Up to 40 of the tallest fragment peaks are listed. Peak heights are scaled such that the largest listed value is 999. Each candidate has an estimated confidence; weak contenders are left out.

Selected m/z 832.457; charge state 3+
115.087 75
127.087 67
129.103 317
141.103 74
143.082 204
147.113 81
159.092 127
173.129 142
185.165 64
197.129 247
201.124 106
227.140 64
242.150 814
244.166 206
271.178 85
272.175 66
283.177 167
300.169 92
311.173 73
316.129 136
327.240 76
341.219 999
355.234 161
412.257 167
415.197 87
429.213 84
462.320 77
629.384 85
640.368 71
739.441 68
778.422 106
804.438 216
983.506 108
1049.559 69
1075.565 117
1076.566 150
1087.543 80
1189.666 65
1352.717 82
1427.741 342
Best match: AAVLWEVK[Carbamyl]KPFSIEDVEVAPPK - more likely than not or AAVLWEVKK[Carbamyl]PFSIEDVEVAPPK - less likely or [Carbamyl]-AAVLWEVKKPFSIEDVEVAPPK - less likely
Source protein: All-trans-retinol dehydrogenase [NAD(+)] ADH1B (ADH1B, P00325)
Taxon: Homo sapiens
Peak identities (top candidate): 341.22 y_3; 242.15 b_3; 1427.74 y_13; 129.10 y_1-H2O; 244.17 y_2; 143.08 b_2; 412.26 y_4; 355.23 b_4; 173.13 internal-SI-CO; 316.13 internal-WE; 159.09 imm(W); 983.51 y_9; 778.42 y_14++; 201.12 internal-SI; 300.17 internal-LW; 415.20 internal-WEV; 271.18 internal-VK[Carbamyl]; 429.21 internal-LWE; 147.11 y_1; 327.24 a_4; 115.09 a_2; 640.37 y_6; 739.44 y_7; 272.18 internal-LW-CO; 227.14 y_2-NH3

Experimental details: The material is from Homo sapiens. Recorded for this sample: material: liver tissue; method: LC-MS/MS, Q Exactive HF. Protease: trypsin. Peptide fragmentation: HCD.